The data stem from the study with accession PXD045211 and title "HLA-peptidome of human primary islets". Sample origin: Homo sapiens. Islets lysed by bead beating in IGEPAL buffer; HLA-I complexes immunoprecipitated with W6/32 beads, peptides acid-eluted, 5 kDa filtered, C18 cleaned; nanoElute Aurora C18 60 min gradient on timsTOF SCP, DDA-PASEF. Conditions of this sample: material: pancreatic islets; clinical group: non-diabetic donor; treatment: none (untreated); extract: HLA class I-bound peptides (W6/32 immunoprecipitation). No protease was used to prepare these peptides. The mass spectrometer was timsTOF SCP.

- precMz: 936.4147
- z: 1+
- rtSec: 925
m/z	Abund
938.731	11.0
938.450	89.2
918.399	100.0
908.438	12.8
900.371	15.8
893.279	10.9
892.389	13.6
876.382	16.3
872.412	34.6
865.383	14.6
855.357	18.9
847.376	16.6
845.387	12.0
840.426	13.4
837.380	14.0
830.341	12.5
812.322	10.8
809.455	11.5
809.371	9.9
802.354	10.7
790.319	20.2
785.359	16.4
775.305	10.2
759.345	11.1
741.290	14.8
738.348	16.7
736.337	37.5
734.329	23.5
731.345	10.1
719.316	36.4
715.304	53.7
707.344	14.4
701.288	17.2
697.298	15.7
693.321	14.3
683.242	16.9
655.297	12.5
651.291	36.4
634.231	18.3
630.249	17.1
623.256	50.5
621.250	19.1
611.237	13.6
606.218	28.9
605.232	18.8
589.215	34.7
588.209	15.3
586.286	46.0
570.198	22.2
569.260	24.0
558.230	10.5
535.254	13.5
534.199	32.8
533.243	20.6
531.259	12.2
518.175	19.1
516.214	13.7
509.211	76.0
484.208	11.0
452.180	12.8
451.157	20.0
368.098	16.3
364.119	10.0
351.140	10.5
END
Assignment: AEINGTM[Oxidation]NA, 99%
Molecular formula: C36H61N11O16S
Calculated mass: 935.4018 Da
Backbone bonds with an ion: 7 of 8
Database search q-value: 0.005
Protein match: Septin-6 (SEPTIN6, Q14141)
Residues: 223-231
Fragment annotation: precursor-H2O at 918.399; y5 at 509.211; b7-H2O at 715.304; y6 at 623.256; b6 at 586.286; y7 at 736.337; y7-NH3 at 719.316; precursor-CH4SO at 872.412; y6-NH3 at 606.218; b6-NH3 at 569.260; y6-H2O at 605.232; b8 at 847.376; y8 at 865.383; y4 at 452.180; b8-NH3 at 830.341; y3 at 351.140